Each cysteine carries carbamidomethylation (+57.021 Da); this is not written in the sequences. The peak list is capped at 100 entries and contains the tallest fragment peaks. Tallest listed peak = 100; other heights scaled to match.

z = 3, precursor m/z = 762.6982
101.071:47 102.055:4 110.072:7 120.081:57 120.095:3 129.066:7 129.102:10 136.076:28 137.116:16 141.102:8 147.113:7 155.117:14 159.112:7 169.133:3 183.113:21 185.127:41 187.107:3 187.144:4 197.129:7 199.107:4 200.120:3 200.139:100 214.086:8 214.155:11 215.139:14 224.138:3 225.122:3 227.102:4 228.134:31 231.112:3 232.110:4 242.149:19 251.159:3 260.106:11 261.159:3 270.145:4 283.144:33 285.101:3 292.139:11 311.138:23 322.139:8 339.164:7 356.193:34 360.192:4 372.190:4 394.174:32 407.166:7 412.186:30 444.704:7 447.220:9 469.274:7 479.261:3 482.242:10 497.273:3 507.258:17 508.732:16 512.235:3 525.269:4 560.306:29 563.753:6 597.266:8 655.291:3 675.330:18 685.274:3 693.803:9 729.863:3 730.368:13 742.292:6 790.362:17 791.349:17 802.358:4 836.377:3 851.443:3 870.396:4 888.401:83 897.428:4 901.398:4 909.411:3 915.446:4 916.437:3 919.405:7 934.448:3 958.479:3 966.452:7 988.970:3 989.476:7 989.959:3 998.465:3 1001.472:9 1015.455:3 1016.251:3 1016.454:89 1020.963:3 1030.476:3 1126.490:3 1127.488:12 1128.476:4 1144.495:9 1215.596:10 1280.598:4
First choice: NLQLFM[+15.9949]ENK[+8.0142]QPEDDLFDR[+10.0083], probability 99%
PTMs: oxidation on M6, a heavy SILAC label on K9 and a heavy SILAC label on R18
Calculated monoisotopic mass: 2285.0753 Da
Precursor mass error: -1.1 ppm
Cleavages seen: 11 of 17
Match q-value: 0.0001
From protein: DNA topoisomerase 1 (TOP1, P11387)
Protein positions: 550-567
Organism: Homo sapiens
Stretches of unproven order: N1-L2, F5-K9, F16-D17
Annotation: 200.14 (a2); 1016.45 (y8); 120.08 (imm. F); 101.07 (imm. Q); 185.13 (y1); 356.19 (b3); 228.13 (b2); 560.31 (y4); 242.15 (int. LQ); 675.33 (y5); 790.36 (y6); 508.73 (y8++); 1127.49 (y9-NH3); 214.16 (int. LQ-CO); 447.22 (y3); 1144.50 (y9); 919.41 (y7); 339.16 (b3-NH3); 469.27 (b4); 563.75 (y9-H2O++); 199.11 (int. PE-CO); 901.40 (y7-H2O); 227.10 (int. PE); 102.06 (imm. E); 909.41 (y14++); 261.16 (int. LF); 1020.96 (y16-H2O++); 251.16 (int. NK[+8.0142]); 1126.49 (y9-H2O)

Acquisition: Species: Homo sapiens. Proteins were digested with trypsin. Instrument: Q Exactive, HCD.